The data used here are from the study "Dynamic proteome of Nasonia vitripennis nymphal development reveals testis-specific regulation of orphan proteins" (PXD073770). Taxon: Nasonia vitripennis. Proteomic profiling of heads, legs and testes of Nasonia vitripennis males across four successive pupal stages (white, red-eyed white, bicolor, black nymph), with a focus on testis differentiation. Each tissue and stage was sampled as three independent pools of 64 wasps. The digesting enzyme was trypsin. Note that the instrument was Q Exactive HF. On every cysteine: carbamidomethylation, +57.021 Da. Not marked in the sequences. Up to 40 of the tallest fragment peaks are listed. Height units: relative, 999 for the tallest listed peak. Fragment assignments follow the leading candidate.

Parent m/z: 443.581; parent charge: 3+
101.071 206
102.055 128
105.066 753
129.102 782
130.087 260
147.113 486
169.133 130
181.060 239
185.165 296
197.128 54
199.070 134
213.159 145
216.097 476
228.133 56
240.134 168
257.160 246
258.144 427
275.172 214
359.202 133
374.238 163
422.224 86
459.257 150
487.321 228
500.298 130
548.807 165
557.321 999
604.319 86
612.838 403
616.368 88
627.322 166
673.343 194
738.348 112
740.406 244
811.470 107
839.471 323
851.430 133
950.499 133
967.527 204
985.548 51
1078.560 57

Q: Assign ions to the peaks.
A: 147.113 y1+ +K; 275.172 y2+ +Q; 374.238 y3+ +V; 487.321 y4+ +L; 616.368 y5+ +E; 500.298 y8++ +NRL; 557.321 y9++ +N; 216.097 b2+ +SQ; 129.102 y1-H2O+; 130.087 y1-NH3+; 257.160 y2-H2O+; 258.144 y2-NH3+; 548.807 y9-NH3++; 612.838 y10-NH3++; 199.070 b2-NH3+; 185.165 int(LV-CO); 213.159 int(LV); 228.133 int(VQ); 101.071 imm(Q); 102.055 imm(E)

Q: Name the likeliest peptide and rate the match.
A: SQNNRLELVQK
Confidence: 0.99

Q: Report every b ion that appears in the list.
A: b2.

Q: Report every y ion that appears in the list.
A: y1, y2, y3, y4, y5, y8 and y9.

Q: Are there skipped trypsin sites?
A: Yes, 1: after R5.

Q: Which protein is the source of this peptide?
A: Apolipophorins (100120378, A0A7M7G5E8), residues 1237 to 1247.